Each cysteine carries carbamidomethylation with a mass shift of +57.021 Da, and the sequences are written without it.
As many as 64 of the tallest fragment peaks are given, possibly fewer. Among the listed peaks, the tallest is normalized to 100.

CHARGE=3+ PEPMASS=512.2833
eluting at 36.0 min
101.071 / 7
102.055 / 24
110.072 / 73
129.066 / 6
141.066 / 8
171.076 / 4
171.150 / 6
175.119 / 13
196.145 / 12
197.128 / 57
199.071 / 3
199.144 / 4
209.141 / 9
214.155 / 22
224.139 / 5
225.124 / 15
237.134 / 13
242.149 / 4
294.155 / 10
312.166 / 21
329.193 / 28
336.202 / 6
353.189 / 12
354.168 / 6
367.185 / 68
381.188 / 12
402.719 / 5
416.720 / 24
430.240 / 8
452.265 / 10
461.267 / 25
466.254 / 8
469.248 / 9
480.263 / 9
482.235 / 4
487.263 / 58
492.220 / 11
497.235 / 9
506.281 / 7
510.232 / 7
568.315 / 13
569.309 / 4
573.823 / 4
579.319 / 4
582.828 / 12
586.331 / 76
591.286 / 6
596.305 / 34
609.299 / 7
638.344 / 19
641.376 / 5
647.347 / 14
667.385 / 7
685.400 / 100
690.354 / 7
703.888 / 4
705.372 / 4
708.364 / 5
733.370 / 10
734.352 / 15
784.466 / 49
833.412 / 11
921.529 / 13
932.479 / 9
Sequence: QLESGVHVVVGTPGR
Certainty: 0.99
Lower-ranked matches: none close
Calculated mass: 1533.8263 Da
Precursor mass error: +1.1 ppm
Bonds covered: 11 of 14
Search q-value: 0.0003
Neutral mass: 1533.828 Da
Order taken from the database: S4-V6, P13-G14
Marked peaks:
y1 175.12
y3 329.19
y4 430.24
y5 487.26
y6 586.33
y7 685.40
y8 784.47
y9 921.53
y9++ 461.27
y12++ 582.83
y13++ 647.35
y14++ 703.89
b2 242.15
y3-NH3 312.17
y5-H2O 469.25
y6-H2O 568.32
y6-NH3 569.31
y7-H2O 667.39
y9-H2O++ 452.27
y12-H2O++ 573.82
y13-H2O++ 638.34
b2-H2O 224.14
b2-NH3 225.12
b3-NH3 354.17
b5-H2O 497.24
b6-H2O 596.31
b7-NH3 734.35
b7-H2O++ 367.19
b8-NH3 833.41
b8-H2O++ 416.72
b9-NH3 932.48
b9-H2O++ 466.25
a1 101.07
a2 214.16
precursor-H2O+++ 506.28
internal-VV-CO 171.15
internal-VV 199.14
internal-VH-CO 209.14
internal-VH 237.13
internal-GVH 294.16
internal-VHV 336.20
internal-SGVH 381.19
immonium E 102.06
immonium H 110.07

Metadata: Digested with trypsin. The mass spectrometer used was Q Exactive, with HCD as the fragmentation method.